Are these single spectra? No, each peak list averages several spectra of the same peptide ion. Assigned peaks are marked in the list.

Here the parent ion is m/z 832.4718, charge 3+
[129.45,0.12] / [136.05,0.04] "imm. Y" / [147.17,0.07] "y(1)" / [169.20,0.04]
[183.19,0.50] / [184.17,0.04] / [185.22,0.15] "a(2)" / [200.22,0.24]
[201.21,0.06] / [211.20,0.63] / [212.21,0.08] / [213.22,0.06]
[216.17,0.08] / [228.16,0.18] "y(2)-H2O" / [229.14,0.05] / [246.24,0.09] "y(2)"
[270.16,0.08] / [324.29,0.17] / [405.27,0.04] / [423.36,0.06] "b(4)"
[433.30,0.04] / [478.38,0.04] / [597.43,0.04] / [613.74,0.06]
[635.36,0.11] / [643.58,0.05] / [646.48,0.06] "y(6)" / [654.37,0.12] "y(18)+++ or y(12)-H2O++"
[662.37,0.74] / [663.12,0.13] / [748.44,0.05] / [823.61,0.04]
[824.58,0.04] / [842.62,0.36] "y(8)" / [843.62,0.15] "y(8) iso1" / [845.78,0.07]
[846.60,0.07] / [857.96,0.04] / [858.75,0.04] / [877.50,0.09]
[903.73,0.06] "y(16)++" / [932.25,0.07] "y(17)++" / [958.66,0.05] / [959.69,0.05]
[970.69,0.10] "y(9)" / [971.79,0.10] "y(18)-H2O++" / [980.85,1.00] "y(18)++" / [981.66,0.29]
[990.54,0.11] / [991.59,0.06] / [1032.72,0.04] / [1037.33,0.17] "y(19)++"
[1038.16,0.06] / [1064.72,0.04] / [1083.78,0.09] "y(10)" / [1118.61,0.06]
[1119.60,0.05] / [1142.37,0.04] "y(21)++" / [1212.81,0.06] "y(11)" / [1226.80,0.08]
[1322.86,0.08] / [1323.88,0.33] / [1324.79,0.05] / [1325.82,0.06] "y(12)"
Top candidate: VIPIIPGDYSDLELKPVGTLEVK (99%)
Mods: none
Chemical formula: C116H191N25O35
Bonds covered: 13 of 22
Order taken from the database: V1-I2, P3-I4, D8-D11, P16-V17, G18-E21

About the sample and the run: Source organism: Zea mays. The fragmentation method was HCD. Fragment masses are of low resolution, good to about 0.5 m/z.